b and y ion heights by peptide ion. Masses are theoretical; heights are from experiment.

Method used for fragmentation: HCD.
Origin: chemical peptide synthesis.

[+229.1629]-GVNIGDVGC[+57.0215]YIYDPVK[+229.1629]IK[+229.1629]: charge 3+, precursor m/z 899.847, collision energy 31
521.873/100(y5++)  1655.794/19(b13)
376.276/15(y1)  1042.739/13(y5)
785.435/12(b6)  884.504/10(b7)
957.052/9(y12++)  1264.619/7(b10)
1320.829/7(y7)  1101.556/6(b9)
1157.766/6(y6)  489.360/5(y2)
579.387/5(y6++)  613.387/5(b4)
660.918/5(y7++)  941.525/5(b8)
1105.090/4(b16++)  1161.632/4(b17++)
386.260/3(b2)  500.303/3(b3)
1377.703/3(b11)  717.460/2(y8++)
1043.076/2(y14++)

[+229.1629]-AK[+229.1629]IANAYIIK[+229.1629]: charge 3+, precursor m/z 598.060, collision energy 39
478.818/100(b5++)  376.276/97(y1)
514.337/93(b6++)  489.360/74(y2)
595.869/67(b7++)  421.797/51(b4++)
329.736/46(b2++)  386.278/45(b3++)
602.444/33(y3)  652.411/24(b8++)
765.507/15(y4)  301.207/14(b1)
836.544/10(y5)  708.953/5(b9++)
950.587/5(y6)  658.465/4(b2)
746.487/4(y9++)  771.549/3(b3)
956.629/3(b5)  1021.624/3(y7)
842.586/2(b4)  1027.666/2(b6)

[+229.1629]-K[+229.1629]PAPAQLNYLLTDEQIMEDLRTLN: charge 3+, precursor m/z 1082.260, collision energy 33
639.900/100(b8++)  721.432/100(b9++)
777.974/66(b10++)  526.337/39(b6++)
582.879/34(b7++)  587.428/26(b1)
616.378/23(y5)  834.516/23(b11++)
991.488/17(y8)  755.518/10(b3)
942.553/10(b13++)  1104.572/10(y9)
462.308/9(b5++)  1007.075/8(b14++)
1577.748/8(y13)  860.447/7(y7)
885.040/7(b12++)  1051.666/7(b6)
1071.104/7(b15++)  1361.673/7(y11)
731.405/6(y6)  1232.630/6(y10)
1476.700/6(y12)  378.263/5(b3++)
1278.793/5(b8)  503.294/4(y4)
923.608/4(b5)  1164.750/4(b7)
1690.832/4(y14)  1127.646/3(b16++)
1441.857/3(b9)  133.061/2(y1)
294.218/2(b1++)  1554.941/1(b10)

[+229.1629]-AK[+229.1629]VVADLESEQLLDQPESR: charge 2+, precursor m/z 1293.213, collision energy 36
616.305/100(y5)  1042.666/48(b6)
757.534/25(b3)  658.465/24(b2)
1543.760/23(y13)  262.151/18(y2)
856.602/15(b4)  1301.633/14(y11)
488.246/13(y4)  175.119/12(y1)
1085.559/12(y9)  927.639/10(b5)
1143.113/9(y18++)  731.332/8(y6)
814.967/8(b11++)  1500.867/8(b10)
1970.121/8(b14)  957.500/7(y8)
985.564/6(b14++)  301.207/5(b1)
750.937/5(b10++)  844.416/5(y7)
1155.750/5(b7)  871.509/4(b12++)
1658.787/4(y14)

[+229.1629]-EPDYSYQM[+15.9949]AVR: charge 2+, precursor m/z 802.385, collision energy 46
359.213/100(b1)  175.119/89(y1)
571.292/85(b3)  821.388/41(b5)
734.356/31(b4)  345.224/28(y3)
456.266/19(b2)  274.187/15(y2)
984.451/11(b6)  1112.510/5(b7)

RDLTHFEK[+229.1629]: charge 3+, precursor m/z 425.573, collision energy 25
505.318/100(y2)  652.387/91(y3)
312.167/83(b5++)  376.276/65(y1)
623.326/65(b5)  486.267/57(b4)
385.701/26(b6++)  450.222/22(b7++)
326.697/17(y3++)  395.226/17(y4++)
559.806/13(y7++)  272.135/9(b2)
385.219/4(b3)  502.292/4(y6++)

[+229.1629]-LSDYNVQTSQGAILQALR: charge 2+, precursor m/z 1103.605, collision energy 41
545.313/100(b3)  822.419/57(b5)
343.254/36(b1)  175.119/35(y1)
921.488/22(b6)  708.377/20(b4)
430.286/14(b2)  1049.547/14(b7)
841.525/10(y8)  600.383/9(y5)
1056.616/9(y10)  1157.664/9(y11)
1285.722/9(y12)  359.240/8(y3)
487.299/7(y4)  969.584/6(y9)
1661.897/6(y15)  288.203/5(y2)
1384.791/4(y13)  713.467/3(y6)
784.504/3(y7)  1150.594/3(b8)
1498.834/2(y14)

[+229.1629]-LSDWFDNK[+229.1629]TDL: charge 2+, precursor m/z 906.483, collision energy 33
840.935/100(b10++)  545.313/85(b3)
819.477/47(y5)  993.488/44(b6)
1267.652/32(y8)  343.254/27(b1)
732.898/20(b8++)  783.422/18(b9++)
731.393/12(b4)  934.504/12(y6)
1469.711/12(y10)  430.286/11(b2)
878.461/10(b5)  1081.573/9(y7)
705.434/7(y4)  1382.679/6(y9)
1107.531/3(b7)

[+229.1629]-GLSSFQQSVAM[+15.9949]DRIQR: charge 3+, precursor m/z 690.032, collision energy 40
574.340/100(b4)  175.119/75(y1)
721.408/51(b5)  286.685/50(y4++)
287.192/41(b1)  849.467/36(b6)
487.308/34(b3)  416.262/25(y3)
400.276/22(b2)  572.363/16(y4)
303.178/12(y2)  977.525/11(b7)
344.198/8(y5++)  1064.557/8(b8)
687.390/3(y5)  883.459/3(b14++)
1163.626/3(b9)  1234.663/3(b10)
947.488/2(b15++)  1004.531/2(y8)